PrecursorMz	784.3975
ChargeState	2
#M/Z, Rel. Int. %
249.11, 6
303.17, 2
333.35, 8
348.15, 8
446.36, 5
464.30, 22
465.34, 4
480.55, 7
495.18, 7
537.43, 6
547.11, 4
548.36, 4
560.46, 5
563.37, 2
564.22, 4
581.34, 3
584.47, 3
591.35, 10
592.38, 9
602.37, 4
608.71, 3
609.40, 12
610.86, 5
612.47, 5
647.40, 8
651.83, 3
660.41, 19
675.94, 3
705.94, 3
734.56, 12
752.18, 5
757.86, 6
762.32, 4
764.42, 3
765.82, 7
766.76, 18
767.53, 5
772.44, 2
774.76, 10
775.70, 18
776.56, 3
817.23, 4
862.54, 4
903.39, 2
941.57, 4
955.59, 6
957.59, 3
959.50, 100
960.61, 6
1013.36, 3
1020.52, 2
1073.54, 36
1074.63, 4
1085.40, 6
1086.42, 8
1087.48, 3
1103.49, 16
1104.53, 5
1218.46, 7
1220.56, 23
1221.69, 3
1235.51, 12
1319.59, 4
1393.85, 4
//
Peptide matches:
  TFVFNPQSSNIGTR, good, 90%
  TFVFNPQSVNTGTR, speculative, 5%
More than one peptide fits the precursor and some of the fragments.
Formula: C69H106N20O22 | Theoretical neutral mass: 1566.7791 Da | Precursor mass error: +0.9 ppm | Explained intensity: 63% | Cleavages seen: 11 of 13 | Stretches of unproven order: T1-F2, G12-T13
Explained peaks (first sequence): 959.50 is y(9); 1073.54 is y(10); 1220.56 is y(11); 660.41 is y(12)++; 775.70 is precursor-H2O++; 734.56 is y(7); 1235.51 is b(11); 609.40 is b(5); 591.35 is b(5)-H2O; 333.35 is y(3); 647.40 is y(6); 348.15 is b(3); 1218.46 is b(11)-NH3; 495.18 is b(4); 960.61 is y(9) iso1; 537.43 is y(10)++; 249.11 is b(2); 446.36 is y(4); 560.46 is y(5); 610.86 is y(11)++; 1393.85 is b(13); 1074.63 is y(10) iso1; 941.57 is y(9)-H2O; 1319.59 is y(12); 862.54 is y(8); 581.34 is a(5); 1221.69 is y(11) iso1; 903.39 is b(8)-H2O

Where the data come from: Species in the dataset: Bathymodiolus thermophilus and Bathymodiolus azoricus. Experimental condition: material: gill tissue. Protease: trypsin. Expect fragment mass errors of up to 0.5 m/z.